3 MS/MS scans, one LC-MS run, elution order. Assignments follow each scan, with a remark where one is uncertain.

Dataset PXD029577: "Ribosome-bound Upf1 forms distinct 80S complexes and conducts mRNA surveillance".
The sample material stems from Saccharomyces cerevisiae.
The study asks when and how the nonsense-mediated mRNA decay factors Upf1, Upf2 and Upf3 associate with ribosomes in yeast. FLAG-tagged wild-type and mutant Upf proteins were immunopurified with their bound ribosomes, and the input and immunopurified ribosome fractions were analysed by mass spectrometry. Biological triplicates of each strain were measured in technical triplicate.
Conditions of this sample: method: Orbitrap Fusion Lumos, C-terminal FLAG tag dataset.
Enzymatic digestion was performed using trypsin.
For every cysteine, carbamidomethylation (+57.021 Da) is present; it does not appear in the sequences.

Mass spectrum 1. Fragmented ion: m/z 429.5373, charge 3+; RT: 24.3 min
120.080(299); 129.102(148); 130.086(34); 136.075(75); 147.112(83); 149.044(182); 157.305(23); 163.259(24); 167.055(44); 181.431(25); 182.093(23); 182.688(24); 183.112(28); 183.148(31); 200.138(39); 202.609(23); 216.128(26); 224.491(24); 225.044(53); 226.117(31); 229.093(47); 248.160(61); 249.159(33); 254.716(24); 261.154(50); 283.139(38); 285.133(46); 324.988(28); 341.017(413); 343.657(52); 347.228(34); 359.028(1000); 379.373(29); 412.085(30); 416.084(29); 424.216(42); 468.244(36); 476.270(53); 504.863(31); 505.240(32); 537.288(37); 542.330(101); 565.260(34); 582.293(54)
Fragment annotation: 129.102 is y_1-H2O+, 130.086 is y_1-NH3+, 147.112 is y_1+, 226.117 is b_2-NH3+
Match: KNDWIHECGK 30%

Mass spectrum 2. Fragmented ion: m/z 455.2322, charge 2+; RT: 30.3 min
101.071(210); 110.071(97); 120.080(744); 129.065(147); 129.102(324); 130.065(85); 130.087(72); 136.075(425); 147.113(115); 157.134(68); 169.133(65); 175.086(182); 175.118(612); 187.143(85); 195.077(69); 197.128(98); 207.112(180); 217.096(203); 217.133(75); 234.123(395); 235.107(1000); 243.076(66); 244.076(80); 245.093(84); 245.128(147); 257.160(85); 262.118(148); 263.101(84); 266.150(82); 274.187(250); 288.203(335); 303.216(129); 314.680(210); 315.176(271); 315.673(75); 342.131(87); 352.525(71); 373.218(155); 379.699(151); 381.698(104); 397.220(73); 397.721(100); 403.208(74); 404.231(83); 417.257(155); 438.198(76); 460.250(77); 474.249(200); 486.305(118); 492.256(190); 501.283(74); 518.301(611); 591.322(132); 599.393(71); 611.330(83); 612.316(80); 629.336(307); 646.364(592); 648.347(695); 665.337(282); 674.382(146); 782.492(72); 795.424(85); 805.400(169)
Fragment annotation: 120.080 is imm. F, 175.118 is y_1+, 234.123 is a_2+, 245.093 is b_2-NH3+, 262.118 is b_2+, 303.216 is y_2+, 315.673 is y_5-H2O++, 648.347 is y_5+
Match: NFM(ox)TPKR 45%

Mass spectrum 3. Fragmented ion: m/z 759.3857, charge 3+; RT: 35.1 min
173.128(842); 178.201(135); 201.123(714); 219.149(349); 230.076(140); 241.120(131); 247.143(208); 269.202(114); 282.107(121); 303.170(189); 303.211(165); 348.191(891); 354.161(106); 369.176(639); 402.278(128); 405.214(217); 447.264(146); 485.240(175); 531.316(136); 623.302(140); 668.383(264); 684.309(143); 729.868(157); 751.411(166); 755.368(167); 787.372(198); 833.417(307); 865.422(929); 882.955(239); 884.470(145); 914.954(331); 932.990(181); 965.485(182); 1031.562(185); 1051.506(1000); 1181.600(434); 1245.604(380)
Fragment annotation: none
Match: not identified